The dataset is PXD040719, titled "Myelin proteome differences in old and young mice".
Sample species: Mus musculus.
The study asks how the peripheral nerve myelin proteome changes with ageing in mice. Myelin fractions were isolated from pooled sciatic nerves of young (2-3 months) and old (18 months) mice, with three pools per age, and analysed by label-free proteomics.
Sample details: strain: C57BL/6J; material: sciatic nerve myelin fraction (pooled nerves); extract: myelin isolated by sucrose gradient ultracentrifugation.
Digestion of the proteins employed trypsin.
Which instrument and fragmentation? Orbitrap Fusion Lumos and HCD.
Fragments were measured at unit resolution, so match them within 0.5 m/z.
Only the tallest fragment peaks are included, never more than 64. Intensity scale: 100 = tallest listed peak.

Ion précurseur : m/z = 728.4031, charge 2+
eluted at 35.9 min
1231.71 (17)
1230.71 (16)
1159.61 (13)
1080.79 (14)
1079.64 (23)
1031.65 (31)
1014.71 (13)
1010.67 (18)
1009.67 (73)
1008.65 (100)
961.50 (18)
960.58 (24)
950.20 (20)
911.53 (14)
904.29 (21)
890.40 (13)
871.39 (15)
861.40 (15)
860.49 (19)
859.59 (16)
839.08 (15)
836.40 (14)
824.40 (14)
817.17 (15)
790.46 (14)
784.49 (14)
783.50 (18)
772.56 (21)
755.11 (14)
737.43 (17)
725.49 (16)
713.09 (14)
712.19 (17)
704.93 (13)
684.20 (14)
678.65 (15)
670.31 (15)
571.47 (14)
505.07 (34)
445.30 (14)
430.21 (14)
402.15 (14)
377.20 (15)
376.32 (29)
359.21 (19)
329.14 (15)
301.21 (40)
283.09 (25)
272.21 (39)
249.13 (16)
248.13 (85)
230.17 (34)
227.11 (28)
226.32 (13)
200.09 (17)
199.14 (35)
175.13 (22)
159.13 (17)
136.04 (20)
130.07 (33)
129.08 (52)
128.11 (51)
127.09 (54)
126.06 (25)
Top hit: AGFTAPQIELVGPR
Confidence in the match: 0.50
Close rivals: AGFTAPQLELVGPR, probability 0.50
Leucine and isoleucine cannot be told apart here.
Peaks accounted for, taking the likeliest candidate:
m/z 1008.65: y(9)
m/z 248.13: a(3)
m/z 1009.67: y(9) 13C
m/z 129.08: b(2)
m/z 272.21: y(2)
m/z 505.07: y(9)(2+)
m/z 1079.64: y(10)
m/z 175.13: y(1)
m/z 359.21: b(4)-18
m/z 783.50: y(7)
m/z 329.14: y(3)
m/z 377.20: b(4)
m/z 670.31: y(6)
m/z 1080.79: y(10) 13C
m/z 430.21: b(5)-18
m/z 911.53: y(8)